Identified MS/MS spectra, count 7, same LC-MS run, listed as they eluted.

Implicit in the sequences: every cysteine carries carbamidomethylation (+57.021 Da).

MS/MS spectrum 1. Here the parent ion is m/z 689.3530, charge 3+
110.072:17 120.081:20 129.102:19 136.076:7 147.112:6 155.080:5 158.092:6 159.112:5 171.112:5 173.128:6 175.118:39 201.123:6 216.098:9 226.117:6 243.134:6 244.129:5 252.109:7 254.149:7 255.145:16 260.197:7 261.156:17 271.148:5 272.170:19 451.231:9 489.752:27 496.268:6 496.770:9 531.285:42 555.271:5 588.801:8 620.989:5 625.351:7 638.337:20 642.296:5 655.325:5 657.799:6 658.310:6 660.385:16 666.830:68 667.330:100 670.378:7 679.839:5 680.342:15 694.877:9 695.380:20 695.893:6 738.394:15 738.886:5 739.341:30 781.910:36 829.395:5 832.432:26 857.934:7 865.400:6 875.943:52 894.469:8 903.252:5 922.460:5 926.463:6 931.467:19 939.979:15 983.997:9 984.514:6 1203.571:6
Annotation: 158.09: y(1)-NH3, 159.11: a(2), 175.12: y(1), 255.15: y(2)-NH3, 272.17: y(2), 531.29: y(10) 2+, 588.80: y(11) 2+, 638.34: y(12) 2+, 694.88: y(13) 2+, 695.38: y(13) 2+ iso1, 738.39: y(14) 2+, 781.91: y(15) 2+, 832.43: y(16) 2+, 875.94: y(17) 2+, 931.47: y(18)-NH3 2+, 939.98: y(18) 2+
Suggested sequence: VSQSTSSLVDTSVSATSRPR picked at isotope +1 (90%)
Backbone bonds with an ion: 11 of 19

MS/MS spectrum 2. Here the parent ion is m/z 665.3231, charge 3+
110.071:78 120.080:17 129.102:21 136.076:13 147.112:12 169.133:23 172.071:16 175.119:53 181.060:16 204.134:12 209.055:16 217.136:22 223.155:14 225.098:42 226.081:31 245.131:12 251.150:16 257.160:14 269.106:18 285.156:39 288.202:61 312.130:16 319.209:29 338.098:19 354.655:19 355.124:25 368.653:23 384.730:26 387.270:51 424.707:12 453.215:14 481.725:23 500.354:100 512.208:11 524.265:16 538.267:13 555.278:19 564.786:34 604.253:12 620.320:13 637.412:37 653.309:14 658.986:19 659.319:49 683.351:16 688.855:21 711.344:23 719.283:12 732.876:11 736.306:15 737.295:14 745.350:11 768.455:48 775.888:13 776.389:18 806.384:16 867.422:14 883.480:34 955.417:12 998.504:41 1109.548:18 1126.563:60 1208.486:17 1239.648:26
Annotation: 110.07: H immonium, 175.12: y(1), 223.16: internal-HI-CO, 225.10: b(2)-H2O, 226.08: b(2)-NH3, 251.15: internal-HI, 269.11: internal-MH, 288.20: y(2), 312.13: internal-SSH, 319.21: y(5) 2+, 355.12: b(3)-NH3, 368.65: b(7)-H2O 2+, 384.73: y(6) 2+, 387.27: y(3), 500.35: y(4), 512.21: b(5)-H2O, 604.25: b(11)-H2O 2+, 637.41: y(5), 658.99: p-H2O 3+, 659.32: p-NH3 3+, 688.86: y(11) 2+, 768.46: y(6), 775.89: y(13) 2+, 776.39: y(13) 2+ iso1, 867.42: y(15)-NH3 2+, 883.48: y(7), 998.50: y(8), 1126.56: y(9), 1208.49: b(11)-NH3, 1239.65: y(10)
Suggested sequence: QNEASSHIQDDMHLVIR picked at isotope +1 (90%)
Backbone bonds with an ion: 12 of 16

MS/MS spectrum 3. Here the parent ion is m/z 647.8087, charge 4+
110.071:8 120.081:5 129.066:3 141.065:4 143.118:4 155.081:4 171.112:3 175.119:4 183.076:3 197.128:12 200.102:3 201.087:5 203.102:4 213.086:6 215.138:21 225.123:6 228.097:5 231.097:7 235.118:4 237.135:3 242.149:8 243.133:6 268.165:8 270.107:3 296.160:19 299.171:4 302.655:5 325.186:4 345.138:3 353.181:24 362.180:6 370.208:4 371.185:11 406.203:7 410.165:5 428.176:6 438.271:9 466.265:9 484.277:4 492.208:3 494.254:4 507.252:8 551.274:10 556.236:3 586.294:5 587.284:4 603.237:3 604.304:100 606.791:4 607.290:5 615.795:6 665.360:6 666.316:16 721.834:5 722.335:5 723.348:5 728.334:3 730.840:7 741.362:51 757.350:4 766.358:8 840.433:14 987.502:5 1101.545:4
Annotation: 110.07: H immonium, 120.08: F immonium, 129.07: internal-AG, 143.12: internal-GL-CO, 171.11: internal-GL, 175.12: y(1), 183.08: internal-EA-H2O, 200.10: internal-QA, 201.09: internal-EA, 203.10: internal-TE-CO, 213.09: internal-TE-H2O, 215.14: a(2), 225.12: b(2)-H2O, 231.10: internal-TE, 235.12: internal-HP, 237.14: internal-VH, 242.15: internal-LQ, 243.13: b(2), 296.16: b(3)-H2O, 299.17: internal-GLQ, 302.66: y(6) 2+, 345.14: internal-TEN, 353.18: b(4)-H2O, 362.18: y(7)-H2O 2+, 370.21: internal-AGLQ, 371.19: y(7) 2+, 406.20: y(4), 466.27: b(5)-H2O, 484.28: b(5), 492.21: internal-TENF, 494.25: y(9) 2+, 507.25: y(5), 551.27: y(10) 2+, 586.29: y(6)-H2O, 604.30: y(6), 606.79: y(11)-H2O 2+, 607.29: y(11)-H2O 2+ iso1, 615.80: y(11) 2+, 665.36: b(7)-H2O, 666.32: y(12) 2+, 721.83: y(13)-H2O 2+, 722.34: y(13)-H2O 2+ iso1, 723.35: y(7)-H2O, 730.84: y(13) 2+, 741.36: y(7), 757.35: y(14)-H2O 2+, 766.36: y(14) 2+, 840.43: y(8), 987.50: y(9), 1101.55: y(10)
Suggested sequence: ELAGLQASGTEAETENFVHPTGSSR (99%)
Backbone bonds with an ion: 14 of 24

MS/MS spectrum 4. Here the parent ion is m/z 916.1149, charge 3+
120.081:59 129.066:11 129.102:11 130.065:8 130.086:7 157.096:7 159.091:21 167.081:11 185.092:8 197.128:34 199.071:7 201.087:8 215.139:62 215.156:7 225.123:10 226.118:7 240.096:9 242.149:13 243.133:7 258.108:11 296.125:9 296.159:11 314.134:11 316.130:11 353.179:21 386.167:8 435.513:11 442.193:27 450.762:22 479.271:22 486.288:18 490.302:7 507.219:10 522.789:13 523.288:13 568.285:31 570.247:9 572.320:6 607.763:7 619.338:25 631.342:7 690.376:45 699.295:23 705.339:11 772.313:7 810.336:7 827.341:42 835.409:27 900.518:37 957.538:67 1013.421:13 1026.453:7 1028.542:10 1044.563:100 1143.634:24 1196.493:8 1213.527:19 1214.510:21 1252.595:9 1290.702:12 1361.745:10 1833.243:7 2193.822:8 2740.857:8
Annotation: 120.08: F immonium, 129.10: y(1)-H2O, 130.09: y(1)-NH3, 157.10: internal-PS-CO, 159.09: W immonium, 167.08: internal-PS-H2O, 185.09: internal-PS, 201.09: internal-EA, 215.14: a(2), 225.12: b(2)-H2O, 240.10: internal-EQ-H2O, 243.13: b(2), 258.11: internal-EQ, 296.13: internal-PSE-H2O, 314.13: internal-PSE, 316.13: internal-WE, 386.17: internal-EQQ, 442.19: internal-PSEQ, 450.76: y(8) 2+, 479.27: y(9) 2+, 490.30: y(4), 522.79: y(10) 2+, 523.29: y(10) 2+ iso1, 570.25: internal-PSEQQ, 572.32: y(11) 2+, 619.34: y(5), 690.38: y(6), 699.30: internal-PSEQQE, 900.52: y(8), 957.54: y(9), 1044.56: y(10), 1143.63: y(11), 1290.70: y(12), 1361.75: y(13)
Suggested sequence: ELPSEQQEQWEAFVSGPLAETNKK picked at isotope +1 (85%)
Backbone bonds with an ion: 10 of 23

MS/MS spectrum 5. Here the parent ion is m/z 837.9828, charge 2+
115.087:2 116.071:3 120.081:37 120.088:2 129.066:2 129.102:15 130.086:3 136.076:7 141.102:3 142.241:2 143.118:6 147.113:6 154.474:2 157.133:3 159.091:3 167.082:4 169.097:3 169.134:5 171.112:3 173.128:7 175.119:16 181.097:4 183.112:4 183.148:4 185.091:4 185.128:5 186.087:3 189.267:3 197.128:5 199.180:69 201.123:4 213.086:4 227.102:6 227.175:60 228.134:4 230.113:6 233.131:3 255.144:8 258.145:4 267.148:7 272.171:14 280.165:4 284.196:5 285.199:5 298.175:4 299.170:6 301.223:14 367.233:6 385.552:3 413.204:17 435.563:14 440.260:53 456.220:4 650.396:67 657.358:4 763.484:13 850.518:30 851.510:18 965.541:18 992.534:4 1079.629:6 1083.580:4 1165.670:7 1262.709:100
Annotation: 141.10: internal-PA-CO, 143.12: internal-LG-CO, 167.08: internal-PS-H2O, 169.10: internal-PA, 171.11: internal-LG, 173.13: internal-SL-CO, 175.12: y(1), 183.11: internal-SL-H2O, 185.09: internal-PS, 186.09: internal-GQ, 199.18: a(2), 201.12: internal-SL, 227.18: b(2), 255.14: y(2)-NH3, 272.17: y(2), 280.17: internal-PSL-H2O, 284.20: b(3), 298.18: internal-PSL, 299.17: internal-LGQ, 413.20: internal-PSLD, 440.26: y(4), 650.40: y(6), 763.48: y(7), 850.52: y(8), 965.54: y(9), 1165.67: y(11), 1262.71: y(12)
Suggested sequence: LLGQPSLDSLPIPAPR picked at isotope +1 (90%)
Backbone bonds with an ion: 11 of 15

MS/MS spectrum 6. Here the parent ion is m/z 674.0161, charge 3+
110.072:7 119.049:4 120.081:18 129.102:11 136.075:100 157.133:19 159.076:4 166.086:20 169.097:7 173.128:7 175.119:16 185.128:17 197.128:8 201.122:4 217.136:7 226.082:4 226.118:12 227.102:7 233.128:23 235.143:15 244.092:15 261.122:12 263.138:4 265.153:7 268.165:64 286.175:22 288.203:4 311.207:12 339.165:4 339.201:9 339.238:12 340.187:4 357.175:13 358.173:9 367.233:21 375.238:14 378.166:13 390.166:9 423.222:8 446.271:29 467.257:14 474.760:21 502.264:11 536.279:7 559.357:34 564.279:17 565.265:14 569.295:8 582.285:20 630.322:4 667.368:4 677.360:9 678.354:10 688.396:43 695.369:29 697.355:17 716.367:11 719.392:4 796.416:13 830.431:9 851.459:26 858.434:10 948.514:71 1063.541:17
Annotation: 136.08: Y immonium, 157.13: internal-LA-CO, 159.08: internal-AS, 169.10: internal-PA, 173.13: internal-SL-CO, 175.12: y(1), 185.13: internal-LA, 201.12: internal-SL, 226.08: b(2)-H2O, 226.12: internal-PAG, 233.13: internal-PY-CO, 235.14: internal-YV-CO, 244.09: b(2), 261.12: internal-PY, 263.14: internal-YV, 288.20: y(2), 339.17: b(3)-H2O, 339.20: internal-IPAG, 357.18: b(3), 375.24: y(3), 378.17: internal-YVD, 390.17: internal-PYE, 446.27: y(4), 474.76: y(8) 2+, 502.26: internal-PAGLY, 559.36: y(5), 564.28: b(6)-H2O, 565.27: b(6)-NH3, 582.29: b(6), 677.36: b(7)-H2O, 688.40: y(6), 695.37: b(7), 851.46: y(7), 858.43: b(8), 948.51: y(8), 1063.54: y(9)
Suggested sequence: QDIPAGLYVDPYELASLR (99%)
Backbone bonds with an ion: 14 of 17

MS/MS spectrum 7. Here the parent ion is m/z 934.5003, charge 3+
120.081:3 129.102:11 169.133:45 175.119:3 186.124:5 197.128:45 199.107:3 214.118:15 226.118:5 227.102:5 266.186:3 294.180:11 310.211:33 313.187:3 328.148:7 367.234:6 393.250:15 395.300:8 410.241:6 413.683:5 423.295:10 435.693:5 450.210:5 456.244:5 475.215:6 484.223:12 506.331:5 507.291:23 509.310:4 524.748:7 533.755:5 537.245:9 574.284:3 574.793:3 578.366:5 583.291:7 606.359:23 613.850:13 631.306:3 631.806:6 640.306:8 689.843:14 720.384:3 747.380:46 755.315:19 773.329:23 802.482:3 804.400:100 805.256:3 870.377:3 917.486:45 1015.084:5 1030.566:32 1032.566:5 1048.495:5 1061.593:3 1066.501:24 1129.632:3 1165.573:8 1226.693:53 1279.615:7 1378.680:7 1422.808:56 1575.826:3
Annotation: 169.13: internal-PV-CO, 175.12: y(1), 186.12: internal-VN-CO, 197.13: internal-PV, 199.11: internal-TP, 214.12: internal-VN, 227.10: internal-PE, 294.18: internal-PPV, 310.21: internal-PVL, 313.19: internal-VVN, 328.15: internal-PET, 393.25: internal-PPVV, 410.24: internal-PVVN, 423.30: internal-PVLI, 435.69: b(8) 2+, 450.21: y(4), 456.24: internal-KPET, 475.22: b(9)-H2O 2+, 484.22: b(9) 2+, 506.33: internal-PVPVL, 507.29: internal-PPVVN, 509.31: internal-PVVNV, 524.75: b(10)-H2O 2+, 533.76: b(10) 2+, 537.25: y(5), 574.28: b(11)-H2O 2+, 583.29: b(11) 2+, 606.36: internal-PPVVNV, 613.85: y(12) 2+, 631.31: b(12)-H2O 2+, 631.81: b(12)-NH3 2+, 640.31: b(12) 2+, 689.84: b(13) 2+, 747.38: y(7), 755.32: b(7)-H2O, 773.33: b(7), 804.40: y(8), 870.38: b(8), 917.49: y(9), 1030.57: y(10), 1048.50: b(10)-H2O, 1066.50: b(10), 1129.63: y(11), 1165.57: b(11), 1226.69: y(12), 1279.62: b(12), 1378.68: b(13), 1422.81: y(14)
Suggested sequence: DSDKPETPPVVNVPVPVLIGPISGMSR picked at isotope +1 (90%)
Backbone bonds with an ion: 16 of 26

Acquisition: Species: Homo sapiens. The digest was prepared with trypsin. Fragmentation used: HCD.